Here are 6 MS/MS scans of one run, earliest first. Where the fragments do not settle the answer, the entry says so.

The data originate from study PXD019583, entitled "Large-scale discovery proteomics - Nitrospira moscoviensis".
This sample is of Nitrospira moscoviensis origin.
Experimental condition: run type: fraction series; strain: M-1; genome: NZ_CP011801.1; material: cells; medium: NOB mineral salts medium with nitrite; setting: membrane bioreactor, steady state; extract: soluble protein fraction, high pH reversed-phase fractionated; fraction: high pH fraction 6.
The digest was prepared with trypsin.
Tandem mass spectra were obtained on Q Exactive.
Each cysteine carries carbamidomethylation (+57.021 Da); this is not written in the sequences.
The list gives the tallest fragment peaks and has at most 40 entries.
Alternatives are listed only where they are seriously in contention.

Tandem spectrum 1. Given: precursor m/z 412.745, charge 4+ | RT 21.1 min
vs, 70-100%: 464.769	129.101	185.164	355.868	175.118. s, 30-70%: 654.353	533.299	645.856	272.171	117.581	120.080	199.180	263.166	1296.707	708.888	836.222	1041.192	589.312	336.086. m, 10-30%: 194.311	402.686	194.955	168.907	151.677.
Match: KVIIEHTGQTLRPR
Reliability: highly likely
Theoretical neutral mass: 1646.9580 Da; Organism: Nitrospira moscoviensis; Stretches of unproven order: K1-I3, I4-E5, T7-R12
Peaks accounted for: y8++ (464.77), y9+++ (355.87), y1 (175.12), y11++ (654.35), y9++ (533.30), y11-NH3++ (645.86), y2 (272.17), y10-NH3++ (589.31)

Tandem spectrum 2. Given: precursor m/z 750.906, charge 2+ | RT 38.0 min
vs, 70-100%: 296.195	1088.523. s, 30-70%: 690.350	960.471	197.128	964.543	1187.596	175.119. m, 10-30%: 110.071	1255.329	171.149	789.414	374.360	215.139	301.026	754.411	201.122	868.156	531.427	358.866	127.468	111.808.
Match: ITVVGAGNVGGTTAQR
Reliability: highly likely
Theoretical neutral mass: 1499.8056 Da; Organism: Nitrospira moscoviensis; Stretches of unproven order: I1-T2, G5-A6, G7-N8, G10-Q15
Peaks accounted for: b3-H2O (296.20), y12 (1088.52), y7 (690.35), y10 (960.47), b2-H2O (197.13), y13 (1187.60), y1 (175.12), y8 (789.41), b2 (215.14), internal TV (201.12)

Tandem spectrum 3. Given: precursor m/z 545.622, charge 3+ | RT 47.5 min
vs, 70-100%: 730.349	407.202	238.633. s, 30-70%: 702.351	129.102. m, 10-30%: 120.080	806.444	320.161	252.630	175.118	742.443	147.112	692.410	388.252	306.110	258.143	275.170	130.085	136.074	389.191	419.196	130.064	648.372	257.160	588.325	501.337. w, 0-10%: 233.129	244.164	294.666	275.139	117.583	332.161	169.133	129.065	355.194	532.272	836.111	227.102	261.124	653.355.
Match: RYSPPEVSAM(ox)ILQK
Reliability: almost certain
Theoretical neutral mass: 1633.8498 Da; Organism: Nitrospira moscoviensis; Stretches of unproven order: R1-S3, P5-E6, S8-A9
Peaks accounted for: b6 (730.35), b3 (407.20), a6 (702.35), y1-H2O (129.10), y7 (806.44), b4++ (252.63), y7-CH4SO (742.44), y1 (147.11), y3 (388.25), internal SAM(ox) (306.11), y2-NH3 (258.14), y2 (275.17), y1-NH3 (130.09), imm Y (136.07), b3-H2O (389.19), internal SAM(ox)I (419.20), y5 (648.37), y2-H2O (257.16), y4 (501.34), internal M(ox)I-CO (233.13), internal AM(ox)I (332.16), internal PE (227.10), internal M(ox)I (261.12)

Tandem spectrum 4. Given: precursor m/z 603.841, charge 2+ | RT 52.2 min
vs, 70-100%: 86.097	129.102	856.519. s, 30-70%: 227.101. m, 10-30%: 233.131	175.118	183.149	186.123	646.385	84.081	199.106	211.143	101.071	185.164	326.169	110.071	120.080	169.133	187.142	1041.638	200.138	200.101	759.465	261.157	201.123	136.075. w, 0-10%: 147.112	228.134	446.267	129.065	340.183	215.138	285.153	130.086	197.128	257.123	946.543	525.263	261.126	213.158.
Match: M(ox)IGLSTTIAGVK
Reliability: about even
Peaks accounted for: imm L/I (86.10), y1-H2O (129.10), a2 (233.13), imm K-NH3 (84.08), y11-H2O (1041.64), y1 (147.11), internal AGV (228.13), y1-NH3 (130.09), b2-CH4SO (197.13), y10 (946.54), b2 (261.13)

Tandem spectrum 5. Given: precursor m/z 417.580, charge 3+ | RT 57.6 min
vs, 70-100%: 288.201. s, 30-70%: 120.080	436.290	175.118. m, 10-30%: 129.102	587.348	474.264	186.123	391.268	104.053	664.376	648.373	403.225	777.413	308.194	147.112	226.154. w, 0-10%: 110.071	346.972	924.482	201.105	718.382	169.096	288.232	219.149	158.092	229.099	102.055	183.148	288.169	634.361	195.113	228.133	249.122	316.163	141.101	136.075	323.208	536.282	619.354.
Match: KPPIPMLADLR
Reliability: almost certain
Theoretical neutral mass: 1249.7217 Da; Organism: Nitrospira moscoviensis; Stretches of unproven order: K1-P2
Peaks accounted for: y2 (288.20), b4 (436.29), y1 (175.12), y5 (587.35), y4 (474.26), imm M (104.05), b6 (664.38), y3 (403.23), internal PPI (308.19), b2 (226.15), internal PM-CO (201.11), y6 (718.38), y1-NH3 (158.09), internal PM (229.10), internal PP (195.11), b3 (323.21)

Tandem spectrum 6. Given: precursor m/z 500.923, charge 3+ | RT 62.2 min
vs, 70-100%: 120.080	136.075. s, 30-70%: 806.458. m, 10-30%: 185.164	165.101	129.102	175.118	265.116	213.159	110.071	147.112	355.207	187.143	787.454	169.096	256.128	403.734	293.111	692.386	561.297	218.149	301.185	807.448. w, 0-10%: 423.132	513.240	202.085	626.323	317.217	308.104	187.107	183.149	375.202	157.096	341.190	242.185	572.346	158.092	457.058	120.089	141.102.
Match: YESPAFPHLNLGR
Reliability: highly likely
Theoretical neutral mass: 1499.7521 Da; Organism: Nitrospira moscoviensis; Stretches of unproven order: Y1-E2, S3-F6, L9-G12
Peaks accounted for: imm F (120.08), imm Y (136.08), y7 (806.46), y1 (175.12), a2 (265.12), imm H (110.07), y6++ (355.21), internal PA (169.10), internal SPA (256.13), y7++ (403.73), b2 (293.11), y6-NH3 (692.39), y5 (572.35), y1-NH3 (158.09), internal PA-CO (141.10)